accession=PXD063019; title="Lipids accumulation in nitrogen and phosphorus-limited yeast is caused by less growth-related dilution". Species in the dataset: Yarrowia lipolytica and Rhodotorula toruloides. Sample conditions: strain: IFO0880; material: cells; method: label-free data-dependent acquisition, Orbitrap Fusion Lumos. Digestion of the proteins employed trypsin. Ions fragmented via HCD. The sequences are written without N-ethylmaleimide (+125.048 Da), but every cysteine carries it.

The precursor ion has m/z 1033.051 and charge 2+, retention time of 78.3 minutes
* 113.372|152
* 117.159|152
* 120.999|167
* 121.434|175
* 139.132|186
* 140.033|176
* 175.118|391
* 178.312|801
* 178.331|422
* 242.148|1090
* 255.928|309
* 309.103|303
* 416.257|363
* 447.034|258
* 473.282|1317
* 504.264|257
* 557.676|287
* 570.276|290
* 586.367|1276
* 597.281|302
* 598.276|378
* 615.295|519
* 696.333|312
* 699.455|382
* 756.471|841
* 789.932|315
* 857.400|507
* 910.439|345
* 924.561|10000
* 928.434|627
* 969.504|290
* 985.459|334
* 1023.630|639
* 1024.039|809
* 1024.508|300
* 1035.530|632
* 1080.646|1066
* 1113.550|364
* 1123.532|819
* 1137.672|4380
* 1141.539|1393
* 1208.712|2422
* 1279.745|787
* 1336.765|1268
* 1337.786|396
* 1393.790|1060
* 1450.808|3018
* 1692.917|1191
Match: GALMGGQGGGAAGGVPAGILGGALR - 0.99
PTMs: none; Theoretical neutral mass: 2064.0898 Da; Share of listed intensity explained: 85%; Bonds covered: 18 of 24; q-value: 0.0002; Neutral mass: 2064.087 Da; Order not fixed by the main ion series: G1-L3, P16-A17, G22-L24
Fragment assignments:
* 175.118 = y1
* 416.257 = y4
* 473.282 = y5
* 586.367 = y6
* 699.455 = y7
* 756.471 = y8
* 924.561 = y10
* 1023.630 = y11
* 1080.646 = y12
* 1137.672 = y13
* 1208.712 = y14
* 1279.745 = y15
* 1336.765 = y16
* 1393.790 = y17
* 1450.808 = y18
* 789.932 = y19++
* 1692.917 = y21
* 242.148 = b3
* 615.295 = b7
* 857.400 = b11
* 928.434 = b12
* 985.459 = b13
* 1141.539 = b15
* 597.281 = b7-H2O
* 1123.532 = b15-H2O
* 1113.550 = a15
* 1024.039 = parent-H2O++